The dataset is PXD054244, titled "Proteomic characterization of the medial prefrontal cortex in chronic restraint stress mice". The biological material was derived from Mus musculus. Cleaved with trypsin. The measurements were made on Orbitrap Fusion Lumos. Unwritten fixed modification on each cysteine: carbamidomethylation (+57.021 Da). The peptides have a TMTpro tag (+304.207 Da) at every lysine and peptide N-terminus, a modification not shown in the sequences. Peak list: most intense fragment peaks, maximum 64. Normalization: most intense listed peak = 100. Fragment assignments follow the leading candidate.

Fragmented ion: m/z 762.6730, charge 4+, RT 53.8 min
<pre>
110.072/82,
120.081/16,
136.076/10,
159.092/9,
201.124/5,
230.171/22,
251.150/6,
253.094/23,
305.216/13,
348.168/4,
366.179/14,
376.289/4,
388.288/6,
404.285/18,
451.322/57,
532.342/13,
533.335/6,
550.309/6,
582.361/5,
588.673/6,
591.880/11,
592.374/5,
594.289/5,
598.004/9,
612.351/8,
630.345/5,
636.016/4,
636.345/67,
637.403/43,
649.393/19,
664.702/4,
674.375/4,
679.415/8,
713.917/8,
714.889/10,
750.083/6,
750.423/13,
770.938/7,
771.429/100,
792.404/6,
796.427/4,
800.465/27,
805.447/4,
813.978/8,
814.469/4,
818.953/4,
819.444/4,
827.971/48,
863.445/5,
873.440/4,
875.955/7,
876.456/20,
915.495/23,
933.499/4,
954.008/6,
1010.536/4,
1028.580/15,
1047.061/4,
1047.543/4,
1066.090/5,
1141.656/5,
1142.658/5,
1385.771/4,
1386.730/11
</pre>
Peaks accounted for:
451.322,y1 +K
637.403,y2 +W
800.465,y3 +Y
915.495,y4 +D
1028.580,y5 +L
1141.656,y6 +I
875.955,y11 2+
404.285,b1 +V
532.342,b2 +Q
679.415,b3 +F
591.880,b5 2+ +AK
649.393,b6 2+ +D
713.917,b7 2+ +E
771.429,b8 2+ +D
827.971,b9 2+ +L
598.004,b10 3+ +H
954.008,b11 2+ +D
636.345,b11 3+
750.083,b14 3+ +ILD
376.289,a1
251.150,internal-LH
253.094,internal-HD
366.179,internal-DLH
792.404,internal-KDED
110.072,imm(H)
120.081,imm(F)
136.076,imm(Y)
159.092,imm(W)
305.216,intact tag
750.423,b14 3+ isotope
1142.658,y6 isotope
Best match: VQFAKDEDLHDILDYWK (99%)
Mods: only the fixed ones
Chemical formula: C123[13C]21H218N26[15N]6O39
Precursor error: +1.4 ppm
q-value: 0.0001
Neutral mass: 3046.663 Da